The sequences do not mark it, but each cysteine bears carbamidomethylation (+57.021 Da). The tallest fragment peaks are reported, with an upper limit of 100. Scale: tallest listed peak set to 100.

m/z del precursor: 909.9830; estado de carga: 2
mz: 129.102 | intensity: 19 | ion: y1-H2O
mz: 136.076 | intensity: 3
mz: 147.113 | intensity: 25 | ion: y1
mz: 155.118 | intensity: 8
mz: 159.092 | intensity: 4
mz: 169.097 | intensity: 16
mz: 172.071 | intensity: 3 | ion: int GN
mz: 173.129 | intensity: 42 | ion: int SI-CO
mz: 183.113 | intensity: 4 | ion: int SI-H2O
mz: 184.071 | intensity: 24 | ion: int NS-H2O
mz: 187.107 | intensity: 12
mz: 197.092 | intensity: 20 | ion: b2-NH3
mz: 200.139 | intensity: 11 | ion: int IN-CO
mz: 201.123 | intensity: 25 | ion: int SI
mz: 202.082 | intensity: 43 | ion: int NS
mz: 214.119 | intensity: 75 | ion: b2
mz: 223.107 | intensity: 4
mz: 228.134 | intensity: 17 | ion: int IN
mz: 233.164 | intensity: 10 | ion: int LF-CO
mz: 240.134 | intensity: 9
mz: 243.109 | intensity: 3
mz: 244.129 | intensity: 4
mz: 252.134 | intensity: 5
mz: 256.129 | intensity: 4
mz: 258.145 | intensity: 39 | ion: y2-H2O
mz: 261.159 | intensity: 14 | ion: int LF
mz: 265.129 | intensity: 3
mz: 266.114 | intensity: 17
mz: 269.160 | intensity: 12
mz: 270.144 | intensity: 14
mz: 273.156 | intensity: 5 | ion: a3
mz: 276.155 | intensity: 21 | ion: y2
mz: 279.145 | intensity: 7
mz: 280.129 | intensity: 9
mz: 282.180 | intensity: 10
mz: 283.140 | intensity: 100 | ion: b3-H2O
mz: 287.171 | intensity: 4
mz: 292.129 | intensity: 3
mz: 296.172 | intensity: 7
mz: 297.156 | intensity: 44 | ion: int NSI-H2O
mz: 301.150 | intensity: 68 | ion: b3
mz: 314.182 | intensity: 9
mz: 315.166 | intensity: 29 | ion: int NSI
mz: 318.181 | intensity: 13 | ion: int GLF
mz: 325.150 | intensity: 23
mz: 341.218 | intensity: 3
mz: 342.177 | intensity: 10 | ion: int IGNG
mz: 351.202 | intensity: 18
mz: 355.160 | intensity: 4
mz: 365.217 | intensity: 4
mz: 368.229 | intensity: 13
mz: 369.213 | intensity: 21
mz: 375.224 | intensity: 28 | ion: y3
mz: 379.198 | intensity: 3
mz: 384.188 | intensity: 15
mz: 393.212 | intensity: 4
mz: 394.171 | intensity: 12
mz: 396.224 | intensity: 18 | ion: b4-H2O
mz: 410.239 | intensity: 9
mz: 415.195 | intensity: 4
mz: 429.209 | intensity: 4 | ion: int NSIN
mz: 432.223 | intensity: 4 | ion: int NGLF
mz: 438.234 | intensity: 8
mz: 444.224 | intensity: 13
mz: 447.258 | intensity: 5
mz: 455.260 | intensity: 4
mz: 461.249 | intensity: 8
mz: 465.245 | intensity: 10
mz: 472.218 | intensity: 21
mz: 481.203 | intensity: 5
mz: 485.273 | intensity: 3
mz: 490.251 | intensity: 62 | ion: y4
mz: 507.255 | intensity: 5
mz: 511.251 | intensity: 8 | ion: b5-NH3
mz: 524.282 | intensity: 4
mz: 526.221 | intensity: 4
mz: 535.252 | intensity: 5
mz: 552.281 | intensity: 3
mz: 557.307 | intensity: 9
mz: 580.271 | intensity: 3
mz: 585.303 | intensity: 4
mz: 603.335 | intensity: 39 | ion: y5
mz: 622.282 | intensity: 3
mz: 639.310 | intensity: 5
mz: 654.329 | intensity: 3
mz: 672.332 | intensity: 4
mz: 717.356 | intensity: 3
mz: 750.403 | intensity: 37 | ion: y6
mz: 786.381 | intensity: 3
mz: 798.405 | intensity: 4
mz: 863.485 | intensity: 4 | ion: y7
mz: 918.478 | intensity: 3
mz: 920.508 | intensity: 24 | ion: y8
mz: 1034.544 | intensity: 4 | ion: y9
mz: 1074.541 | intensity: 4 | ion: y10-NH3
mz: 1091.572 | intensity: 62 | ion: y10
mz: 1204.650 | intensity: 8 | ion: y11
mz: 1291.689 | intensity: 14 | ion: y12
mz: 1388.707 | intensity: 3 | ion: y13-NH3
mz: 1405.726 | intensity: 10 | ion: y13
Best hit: VNSINSIGNGLFIDVEK
Chance of being right: 99%
Modifications: none
Formula: C80H131N21O27
Mass error: -0.5 ppm
Source protein: Dihydroorotate dehydrogenase (fumarate) (URA1, P28272)
Position in protein: 192-208
Organism: Saccharomyces cerevisiae
Measured neutral mass: 1817.951 Da

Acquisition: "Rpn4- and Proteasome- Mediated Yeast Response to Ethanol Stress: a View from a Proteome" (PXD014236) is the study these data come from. Sample: Saccharomyces cerevisiae. Digestion of the proteins employed trypsin. The instrument used was Q Exactive HF.